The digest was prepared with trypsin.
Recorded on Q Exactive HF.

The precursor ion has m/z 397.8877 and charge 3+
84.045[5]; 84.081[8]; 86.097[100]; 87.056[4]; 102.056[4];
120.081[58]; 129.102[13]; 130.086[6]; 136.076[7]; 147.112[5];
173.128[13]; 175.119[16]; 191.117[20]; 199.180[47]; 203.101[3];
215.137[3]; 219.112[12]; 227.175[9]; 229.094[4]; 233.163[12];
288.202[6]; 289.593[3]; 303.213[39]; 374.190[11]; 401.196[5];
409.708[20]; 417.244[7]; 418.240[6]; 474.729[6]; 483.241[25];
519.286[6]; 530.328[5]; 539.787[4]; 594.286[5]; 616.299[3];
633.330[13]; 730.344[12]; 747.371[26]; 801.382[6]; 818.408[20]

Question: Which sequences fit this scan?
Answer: LLFANNTDKR
ID confidence: 99%

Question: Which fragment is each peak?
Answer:
84.081,imm. K-NH3
86.097,imm. L/I
87.056,imm. N
120.081,imm. F
175.119,y1
191.117,internal FA-CO
199.180,a2
219.112,internal FA
227.175,b2
229.094,internal NN
303.213,y2
374.190,y6 2+
401.196,y7-NH3 2+
409.708,y7 2+
418.240,y3
474.729,y8-NH3 2+
483.241,y8 2+
519.286,y4
539.787,y9 2+
616.299,y5-NH3
633.330,y5
730.344,y6-NH3
747.371,y6
801.382,y7-NH3
818.408,y7

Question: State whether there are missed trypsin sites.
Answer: n = 1; after K9.

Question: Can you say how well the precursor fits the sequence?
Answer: The calculated m/z is 397.8875, so the error is +0.4 ppm.

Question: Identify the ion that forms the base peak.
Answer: The ion imm. L/I accounts for m/z 86.097: the immonium ion of leucine or isoleucine.

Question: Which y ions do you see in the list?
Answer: y1, y2, y3, y4, y5, y6, y7, y8 and y9.